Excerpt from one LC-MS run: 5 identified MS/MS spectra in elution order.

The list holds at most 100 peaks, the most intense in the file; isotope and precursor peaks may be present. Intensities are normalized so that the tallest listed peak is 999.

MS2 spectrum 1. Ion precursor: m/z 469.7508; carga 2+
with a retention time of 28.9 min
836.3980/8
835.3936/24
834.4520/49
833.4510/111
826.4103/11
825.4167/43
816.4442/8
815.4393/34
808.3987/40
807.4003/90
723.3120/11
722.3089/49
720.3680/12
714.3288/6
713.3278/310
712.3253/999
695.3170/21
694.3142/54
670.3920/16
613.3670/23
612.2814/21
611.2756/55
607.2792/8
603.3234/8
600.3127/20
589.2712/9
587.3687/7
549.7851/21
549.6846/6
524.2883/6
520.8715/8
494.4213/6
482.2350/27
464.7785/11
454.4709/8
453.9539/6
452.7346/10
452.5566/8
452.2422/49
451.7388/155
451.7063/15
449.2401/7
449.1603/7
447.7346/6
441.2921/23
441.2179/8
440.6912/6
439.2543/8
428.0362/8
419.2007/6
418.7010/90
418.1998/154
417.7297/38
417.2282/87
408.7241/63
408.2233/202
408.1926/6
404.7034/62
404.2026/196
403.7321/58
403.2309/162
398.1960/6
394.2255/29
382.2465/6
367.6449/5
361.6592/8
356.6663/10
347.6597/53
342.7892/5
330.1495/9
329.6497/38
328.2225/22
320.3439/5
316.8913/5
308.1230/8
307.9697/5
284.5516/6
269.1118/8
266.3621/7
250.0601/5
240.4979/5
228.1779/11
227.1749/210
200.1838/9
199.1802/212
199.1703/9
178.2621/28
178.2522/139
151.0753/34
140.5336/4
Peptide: ILTERGYS
Conf.: very high, 99%
Formula: C41H67N11O14; Order not fixed by the main ion series: none
Matched peaks: 199.1802 a2, 200.1838 a2 isotope, 227.1749 b2, 228.1779 b2 isotope, 269.1118 y2, 308.1230 y3-18, 328.2225 b3, 347.6597 y6-18(2+), 356.6663 y6(2+), 404.2026 y7-18(2+), 404.7034 y7-18(2+) isotope, 408.2233 b7-18(2+), 408.7241 b7-18(2+) isotope, 417.2282 b7(2+), 417.7297 b7(2+) isotope, 439.2543 b4-18, 482.2350 y4, 611.2756 y5, 612.2814 y5 isotope, 613.3670 b5, 670.3920 b6, 694.3142 y6-18, 695.3170 y6-18 isotope, 712.3253 y6, 713.3278 y6 isotope, 714.3288 y6 2nd isotope, 807.4003 y7-18, 808.3987 y7-18 isotope, 815.4393 b7-18, 816.4442 b7-18 isotope, 825.4167 y7, 833.4510 b7, 834.4520 b7 isotope

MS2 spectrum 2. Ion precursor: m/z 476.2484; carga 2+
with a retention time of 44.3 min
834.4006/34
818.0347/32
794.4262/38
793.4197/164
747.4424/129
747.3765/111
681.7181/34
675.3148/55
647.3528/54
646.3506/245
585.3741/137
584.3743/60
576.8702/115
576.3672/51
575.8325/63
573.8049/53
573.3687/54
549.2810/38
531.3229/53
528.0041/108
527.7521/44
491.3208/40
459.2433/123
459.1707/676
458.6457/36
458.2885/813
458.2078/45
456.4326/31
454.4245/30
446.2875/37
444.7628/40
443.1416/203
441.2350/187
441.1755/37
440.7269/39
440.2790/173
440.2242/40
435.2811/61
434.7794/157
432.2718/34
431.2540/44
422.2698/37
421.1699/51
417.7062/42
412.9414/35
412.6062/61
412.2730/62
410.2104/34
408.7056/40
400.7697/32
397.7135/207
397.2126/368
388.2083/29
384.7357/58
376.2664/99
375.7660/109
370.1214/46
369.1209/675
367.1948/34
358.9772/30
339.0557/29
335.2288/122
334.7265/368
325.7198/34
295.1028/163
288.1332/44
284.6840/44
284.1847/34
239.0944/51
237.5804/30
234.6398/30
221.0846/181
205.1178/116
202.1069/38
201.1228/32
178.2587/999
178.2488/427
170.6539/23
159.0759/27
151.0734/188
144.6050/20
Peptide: ASFDGRISV
Conf.: high, 90%
Formula: C41H66N12O14; Protein match: Protein transport protein Sec31A (SEC31A, O94979); Residues: 322-330; Taxon: Homo sapiens; Order not fixed by the main ion series: A1-S2, G5-I7
Matched peaks: 159.0759 b2, 205.1178 y2, 288.1332 b3-18, 388.2083 y7-18(2+), 397.2126 y7(2+), 397.7135 y7(2+) isotope, 408.7056 b8-18(2+), 417.7062 b8(2+), 421.1699 b4, 531.3229 y5, 646.3506 y6, 647.3528 y6 isotope, 747.3765 b7, 793.4197 y7, 794.4262 y7 isotope, 834.4006 b8

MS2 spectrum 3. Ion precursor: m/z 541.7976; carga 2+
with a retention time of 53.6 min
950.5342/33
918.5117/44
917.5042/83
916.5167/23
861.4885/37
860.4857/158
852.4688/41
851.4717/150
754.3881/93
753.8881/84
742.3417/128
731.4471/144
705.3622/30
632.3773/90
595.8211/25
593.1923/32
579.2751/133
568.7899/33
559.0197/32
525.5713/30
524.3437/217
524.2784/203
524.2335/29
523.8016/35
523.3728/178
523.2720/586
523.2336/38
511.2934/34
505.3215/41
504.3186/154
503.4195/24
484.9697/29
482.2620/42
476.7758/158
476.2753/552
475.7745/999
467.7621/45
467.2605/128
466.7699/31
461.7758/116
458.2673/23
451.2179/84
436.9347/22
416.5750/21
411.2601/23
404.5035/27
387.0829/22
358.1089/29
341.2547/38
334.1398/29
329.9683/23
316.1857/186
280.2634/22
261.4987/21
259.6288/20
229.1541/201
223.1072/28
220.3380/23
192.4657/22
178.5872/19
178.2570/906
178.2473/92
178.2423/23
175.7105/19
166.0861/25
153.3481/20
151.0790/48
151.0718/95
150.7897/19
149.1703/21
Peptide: KVLYQVEGF
Conf.: very high, 99%
Formula: C52H79N11O14; Protein match: Unconventional myosin-Ib (MYO1B, O43795); Residues: 518-526; Taxon: Homo sapiens; Order not fixed by the main ion series: K1-L3
Matched peaks: 166.0861 y1, 223.1072 y2, 334.1398 y3-18, 341.2547 b3, 451.2179 y4, 504.3186 b4, 505.3215 b4 isotope, 579.2751 y5, 632.3773 b5, 731.4471 b6, 742.3417 y6, 860.4857 b7, 861.4885 b7 isotope, 917.5042 b8, 918.5117 b8 isotope

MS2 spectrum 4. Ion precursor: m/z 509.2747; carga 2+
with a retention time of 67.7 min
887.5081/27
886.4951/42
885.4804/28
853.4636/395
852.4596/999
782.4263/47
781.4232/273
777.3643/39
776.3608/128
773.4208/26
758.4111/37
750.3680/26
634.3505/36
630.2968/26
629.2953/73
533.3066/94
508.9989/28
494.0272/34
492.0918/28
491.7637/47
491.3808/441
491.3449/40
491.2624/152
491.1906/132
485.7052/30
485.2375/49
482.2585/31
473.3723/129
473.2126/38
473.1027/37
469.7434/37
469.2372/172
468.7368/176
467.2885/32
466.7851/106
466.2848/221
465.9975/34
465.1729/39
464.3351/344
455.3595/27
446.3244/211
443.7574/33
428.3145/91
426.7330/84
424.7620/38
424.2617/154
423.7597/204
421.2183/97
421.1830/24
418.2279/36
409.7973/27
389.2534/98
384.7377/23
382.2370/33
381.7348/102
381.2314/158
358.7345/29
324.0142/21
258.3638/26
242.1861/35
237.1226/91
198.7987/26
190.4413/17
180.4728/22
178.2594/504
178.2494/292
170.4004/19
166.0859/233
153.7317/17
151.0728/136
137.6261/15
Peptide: KLFGSTFAF
Conf.: very high, 99%
Formula: C51H72N10O12; Protein match: Protein mono-ADP-ribosyltransferase PARP8 (PARP8, Q8N3A8); Residues: 688-696; Taxon: Homo sapiens; Order not fixed by the main ion series: K1-L2, G4-S5
Matched peaks: 166.0859 y1, 237.1226 y2, 242.1861 b2, 389.2534 b3, 426.7330 b8(2+), 485.2375 y4, 533.3066 b5, 629.2953 y6, 630.2968 y6 isotope, 634.3505 b6, 776.3608 y7, 777.3643 y7 isotope, 781.4232 b7, 782.4263 b7 isotope, 852.4596 b8, 853.4636 b8 isotope

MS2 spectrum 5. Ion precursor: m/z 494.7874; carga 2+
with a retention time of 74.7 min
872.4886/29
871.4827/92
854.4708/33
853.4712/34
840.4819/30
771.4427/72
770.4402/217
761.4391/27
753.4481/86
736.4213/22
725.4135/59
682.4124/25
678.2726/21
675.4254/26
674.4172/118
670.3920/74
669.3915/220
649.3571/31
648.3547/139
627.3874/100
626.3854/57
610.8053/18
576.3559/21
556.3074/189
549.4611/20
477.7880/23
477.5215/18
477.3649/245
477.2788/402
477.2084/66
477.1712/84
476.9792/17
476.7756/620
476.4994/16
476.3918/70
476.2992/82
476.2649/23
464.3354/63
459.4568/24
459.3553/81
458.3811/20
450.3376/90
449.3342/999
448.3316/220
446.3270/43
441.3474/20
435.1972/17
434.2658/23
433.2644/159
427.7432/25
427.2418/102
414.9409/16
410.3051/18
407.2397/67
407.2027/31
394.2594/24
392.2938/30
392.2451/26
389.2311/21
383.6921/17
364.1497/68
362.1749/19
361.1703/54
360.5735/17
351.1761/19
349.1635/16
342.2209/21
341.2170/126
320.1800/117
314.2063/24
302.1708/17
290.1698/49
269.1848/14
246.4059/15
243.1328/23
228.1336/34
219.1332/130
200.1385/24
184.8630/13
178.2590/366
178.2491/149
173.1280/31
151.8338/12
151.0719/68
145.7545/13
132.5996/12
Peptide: NLISQLTTV
Conf.: very high, 99%
Formula: C43H77N11O15; Protein match: Protein EFR3 homolog B (EFR3B, Q9Y2G0); Residues: 601-609; Taxon: Homo sapiens; Order not fixed by the main ion series: N1-L2, S4-Q5
Matched peaks: 200.1385 a2, 219.1332 y2, 228.1336 b2, 302.1708 y3-18, 314.2063 int. LIS, 320.1800 y3, 341.2170 b3, 342.2209 b3 isotope, 433.2644 y4, 434.2658 y4 isotope, 556.3074 b5, 648.3547 y6, 649.3571 y6 isotope, 669.3915 b6, 670.3920 b6 isotope, 761.4391 y7, 770.4402 b7, 771.4427 b7 isotope, 853.4712 b8-18, 854.4708 b8-18 isotope, 871.4827 b8, 872.4886 b8 isotope

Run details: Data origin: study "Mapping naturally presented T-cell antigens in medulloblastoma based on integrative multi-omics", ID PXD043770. The sample analysed here came from Homo sapiens. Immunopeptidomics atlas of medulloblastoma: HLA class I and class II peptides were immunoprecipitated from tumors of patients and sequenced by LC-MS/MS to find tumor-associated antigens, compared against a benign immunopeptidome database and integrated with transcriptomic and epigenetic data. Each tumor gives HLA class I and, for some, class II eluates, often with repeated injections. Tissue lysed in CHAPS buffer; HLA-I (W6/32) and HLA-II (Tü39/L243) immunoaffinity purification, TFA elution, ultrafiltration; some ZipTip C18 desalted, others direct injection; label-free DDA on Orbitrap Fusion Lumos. Sample details: material: brain tumor tissue; clinical group: medulloblastoma; extract: HLA class I immunoprecipitation (W6/32). The peptides were analyzed without enzymatic digestion. The spectra come from Orbitrap Fusion Lumos, and fragmentation was by CID.